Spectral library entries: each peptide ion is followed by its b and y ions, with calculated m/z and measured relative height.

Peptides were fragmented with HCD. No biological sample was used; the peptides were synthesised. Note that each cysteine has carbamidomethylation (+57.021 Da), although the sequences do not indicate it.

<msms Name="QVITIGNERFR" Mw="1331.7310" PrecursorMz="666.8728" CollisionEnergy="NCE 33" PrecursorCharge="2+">
<mz>175.119 228.134 322.187 341.218 442.266 446.243 478.288 496.767 553.309 602.844 778.395 891.480 992.527 1105.611 1158.627</mz>
<intensity>57 100 21 29 14 7 29 21 50 29 43 21 50 43 7</intensity>
<annotation>"y1" "b2" "y2" "b3" "b4" "y7++" "y3" "y8++" "y9++" "y10++" "y6" "y7" "y8" "y9" "b10"</annotation>
</msms>

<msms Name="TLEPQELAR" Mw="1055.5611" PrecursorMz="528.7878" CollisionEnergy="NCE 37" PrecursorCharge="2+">
<mz>175.119 215.139 246.156 344.182 357.201 359.240 488.283 616.341 713.394 842.437</mz>
<intensity>11 38 8 2 16 12 15 14 100 29</intensity>
<annotation>"y1" "b2" "y2" "b3" "y6++" "y3" "y4" "y5" "y6" "y7"</annotation>
</msms>

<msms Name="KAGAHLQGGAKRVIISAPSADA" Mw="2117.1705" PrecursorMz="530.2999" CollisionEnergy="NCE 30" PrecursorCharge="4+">
<mz>200.139 205.082 276.119 353.703 363.151 446.243 460.204 463.281 465.257 500.976 553.665 578.341 586.016 615.027 621.346 638.706 677.048 694.418 706.399 750.960 794.476 829.994 922.037</mz>
<intensity>2 63 6 6 1 1 9 2 6 6 100 3 23 46 1 12 29 4 1 8 7 76 9</intensity>
<annotation>"b2" "y2" "y3" "b7++" "y4" "b10++" "y5" "b14+++" "b5" "b15+++" "b17+++" "b6" "b18+++" "b19+++" "y19+++" "b20+++" "b21+++" "b14++" "b7" "b15++" "b16++" "b17++" "b19++"</annotation>
</msms>

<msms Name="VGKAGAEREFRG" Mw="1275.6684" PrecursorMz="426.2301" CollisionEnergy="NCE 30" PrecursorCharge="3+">
<mz>157.097 332.680 356.229 379.209 432.720 461.230 496.749 560.797 589.307</mz>
<intensity>3 2 2 7 1 20 69 21 100</intensity>
<annotation>"b2" "y5++" "b4" "y3" "y7++" "y8++" "y9++" "y10++" "y11++"</annotation>
</msms>

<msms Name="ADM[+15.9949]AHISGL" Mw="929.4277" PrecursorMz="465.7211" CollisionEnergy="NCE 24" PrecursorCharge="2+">
<mz>132.102 187.071 189.123 276.155 328.147 334.107 371.663 372.689 389.239 400.174 405.144 430.203 526.298 542.203 597.336 655.287 742.319 744.371 799.340 859.398</mz>
<intensity>69 53 99 42 4 22 16 29 11 24 5 47 28 40 52 58 85 100 78 51</intensity>
<annotation>"y1" "b2" "y2" "y3" "b6++" "b3" "b7++" "y7++" "y4" "b8++" "b4" "y8++" "y5" "b5" "y6" "b6" "b7" "y7" "b8" "y8"</annotation>
</msms>

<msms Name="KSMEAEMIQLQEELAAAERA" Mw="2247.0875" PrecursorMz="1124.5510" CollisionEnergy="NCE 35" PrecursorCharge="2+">
<mz>216.134 246.156 347.175 375.199 446.236 476.217 517.273 544.273 547.254 588.310 676.297 701.394 807.338 830.437 920.422 937.455 959.479 1048.480 1060.504 1087.538 1161.564 1200.622 1289.623 1328.680 1441.765 1572.805</mz>
<intensity>18 58 26 36 74 42 86 3 55 79 75 68 84 60 74 9 70 34 3 100 18 100 5 100 29 3</intensity>
<annotation>"b2" "y2" "b3" "y3" "y4" "b4" "y5" "y10++" "b5" "y6" "b6" "y7" "b7" "y8" "b8" "b17++" "y9" "b9" "y19++" "y10" "b10" "y11" "b11" "y12" "y13" "y14"</annotation>
</msms>

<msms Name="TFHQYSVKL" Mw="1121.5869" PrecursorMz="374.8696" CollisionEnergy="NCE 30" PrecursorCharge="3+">
<mz>132.102 260.197 359.265 386.182 437.743 446.297 511.277 514.241 609.361 737.419 764.336</mz>
<intensity>25 100 15 28 40 27 22 12 12 14 3</intensity>
<annotation>"y1" "y2" "y3" "b3" "y7++" "y4" "y8++" "b4" "y5" "y6" "b6"</annotation>
</msms>

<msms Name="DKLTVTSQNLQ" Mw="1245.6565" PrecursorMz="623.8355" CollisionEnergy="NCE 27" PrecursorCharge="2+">
<mz>147.076 244.129 260.160 357.213 437.237 458.261 494.259 502.262 550.801 557.329 658.377 690.342 745.409 873.468 987.511 1100.595</mz>
<intensity>100 45 16 15 5 31 43 7 49 60 28 10 14 32 88 56</intensity>
<annotation>"y1" "b2" "y2" "b3" "b8++" "b4" "b9++" "y4" "b10++" "b5" "b6" "y6" "b7" "b8" "b9" "b10"</annotation>
</msms>

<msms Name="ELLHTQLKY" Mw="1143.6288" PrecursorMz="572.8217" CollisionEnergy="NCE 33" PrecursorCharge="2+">
<mz>182.081 243.134 247.142 310.176 395.216 423.260 451.758 482.285 493.277 508.300 551.319 594.325 652.366 722.383 789.425 835.467 902.509</mz>
<intensity>100 39 2 40 25 10 15 14 24 4 7 20 31 47 45 44 19</intensity>
<annotation>"y1" "b2" "b4++" "y2" "y6++" "y3" "y7++" "b8++" "b4" "y8++" "y4" "b5" "y5" "b6" "y6" "b7" "y7"</annotation>
</msms>

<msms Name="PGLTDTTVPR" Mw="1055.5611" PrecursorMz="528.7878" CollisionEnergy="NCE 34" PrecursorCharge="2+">
<mz>155.081 175.119 268.166 272.172 369.213 371.240 472.288 484.240 573.336 585.288 686.336 688.362 785.404 789.410 882.457 902.494 959.516</mz>
<intensity>100 33 46 70 12 9 18 21 66 2 4 58 3 91 2 31 84</intensity>
<annotation>"b2" "y1" "b3" "y2" "b4" "y3" "y4" "b5" "y5" "b6" "b7" "y6" "b8" "y7" "b9" "y8" "y9"</annotation>
</msms>